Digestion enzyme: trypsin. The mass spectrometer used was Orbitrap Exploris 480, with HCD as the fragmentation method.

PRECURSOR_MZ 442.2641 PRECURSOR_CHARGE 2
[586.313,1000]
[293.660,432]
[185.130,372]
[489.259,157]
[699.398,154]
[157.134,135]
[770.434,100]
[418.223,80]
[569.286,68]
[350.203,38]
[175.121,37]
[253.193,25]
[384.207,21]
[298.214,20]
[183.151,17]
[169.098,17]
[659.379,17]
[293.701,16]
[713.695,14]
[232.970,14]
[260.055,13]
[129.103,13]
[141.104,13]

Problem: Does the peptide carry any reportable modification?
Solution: None.

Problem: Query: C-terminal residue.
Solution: The residue is arginine (R).

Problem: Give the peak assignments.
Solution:
mz,ion
175.121,y1 +R
418.223,y3 +GW
489.259,y4 +A
586.313,y5 +P
293.660,y5(2+)
699.398,y6 +L
350.203,y6(2+)
770.434,y7 +A
185.130,b2 +LA
298.214,b3 +L
569.286,y5-NH3
157.134,a2
141.104,internal PA-CO
169.098,internal PA

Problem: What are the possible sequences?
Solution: LALPAGWR
Estimated confidence: secure, 99%
Alternatives: none